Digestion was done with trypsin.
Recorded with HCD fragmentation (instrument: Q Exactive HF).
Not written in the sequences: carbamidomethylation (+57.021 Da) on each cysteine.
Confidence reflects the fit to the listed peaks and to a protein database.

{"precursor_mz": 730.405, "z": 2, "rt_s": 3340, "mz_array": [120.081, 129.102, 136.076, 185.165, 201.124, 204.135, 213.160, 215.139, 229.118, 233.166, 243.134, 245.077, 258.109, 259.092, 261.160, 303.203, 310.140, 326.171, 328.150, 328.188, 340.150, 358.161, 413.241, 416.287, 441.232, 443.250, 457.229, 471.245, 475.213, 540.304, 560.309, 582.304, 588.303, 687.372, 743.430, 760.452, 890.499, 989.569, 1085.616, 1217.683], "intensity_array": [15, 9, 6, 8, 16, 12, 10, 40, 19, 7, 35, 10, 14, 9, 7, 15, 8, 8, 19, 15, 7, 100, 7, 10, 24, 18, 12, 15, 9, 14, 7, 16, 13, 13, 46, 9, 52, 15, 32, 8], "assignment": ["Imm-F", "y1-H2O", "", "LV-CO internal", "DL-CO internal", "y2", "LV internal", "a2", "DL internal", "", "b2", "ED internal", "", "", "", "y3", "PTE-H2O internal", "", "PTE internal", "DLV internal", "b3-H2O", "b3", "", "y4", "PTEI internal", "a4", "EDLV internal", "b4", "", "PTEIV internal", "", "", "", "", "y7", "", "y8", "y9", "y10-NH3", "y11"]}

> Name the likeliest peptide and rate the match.
LEDLVFPTEIVGK (very high, 99%)

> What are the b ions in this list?
b2, b3 and b4.

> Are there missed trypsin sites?
Count: 0.